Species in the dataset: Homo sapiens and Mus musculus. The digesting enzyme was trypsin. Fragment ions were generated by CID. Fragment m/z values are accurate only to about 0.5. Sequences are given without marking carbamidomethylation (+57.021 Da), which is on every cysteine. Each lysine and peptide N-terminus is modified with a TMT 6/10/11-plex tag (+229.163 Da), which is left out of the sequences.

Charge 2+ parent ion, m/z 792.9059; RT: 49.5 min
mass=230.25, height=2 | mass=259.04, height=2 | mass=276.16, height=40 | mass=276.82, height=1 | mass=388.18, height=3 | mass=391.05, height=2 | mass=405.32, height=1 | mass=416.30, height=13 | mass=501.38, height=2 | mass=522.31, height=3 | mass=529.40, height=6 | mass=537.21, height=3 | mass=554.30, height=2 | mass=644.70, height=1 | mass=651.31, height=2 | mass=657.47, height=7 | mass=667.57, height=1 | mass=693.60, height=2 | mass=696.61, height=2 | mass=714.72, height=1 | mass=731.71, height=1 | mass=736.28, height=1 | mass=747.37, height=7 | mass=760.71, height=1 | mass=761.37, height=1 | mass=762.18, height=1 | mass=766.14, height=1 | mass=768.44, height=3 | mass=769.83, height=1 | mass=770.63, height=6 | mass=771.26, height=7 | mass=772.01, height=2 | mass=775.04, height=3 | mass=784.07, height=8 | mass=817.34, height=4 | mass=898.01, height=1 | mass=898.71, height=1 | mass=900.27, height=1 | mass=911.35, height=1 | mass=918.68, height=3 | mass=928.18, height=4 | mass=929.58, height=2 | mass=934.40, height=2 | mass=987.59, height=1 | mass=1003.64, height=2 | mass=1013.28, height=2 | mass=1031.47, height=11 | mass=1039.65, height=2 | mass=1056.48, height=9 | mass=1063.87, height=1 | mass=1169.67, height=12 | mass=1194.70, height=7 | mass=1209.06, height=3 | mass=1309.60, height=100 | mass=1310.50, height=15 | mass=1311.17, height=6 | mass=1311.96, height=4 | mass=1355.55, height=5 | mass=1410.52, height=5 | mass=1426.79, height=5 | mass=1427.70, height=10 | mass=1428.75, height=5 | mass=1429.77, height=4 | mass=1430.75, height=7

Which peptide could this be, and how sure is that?
WIQCTLYDTR (prob. 0.99)

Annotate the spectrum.
y2 at 276.16, a1 at 388.18, b1 at 416.30, b2 at 529.40, y4-NH3 at 537.21, b3 at 657.47, y6 at 768.44, precursor-H2O++ at 784.07, b4 at 817.34, b5 at 918.68, a6 at 1003.64, b6 at 1031.47, y8 at 1056.48, y9 at 1169.67, b7 at 1194.70, b8 at 1309.60, b8 isotope at 1310.50, b9 at 1410.52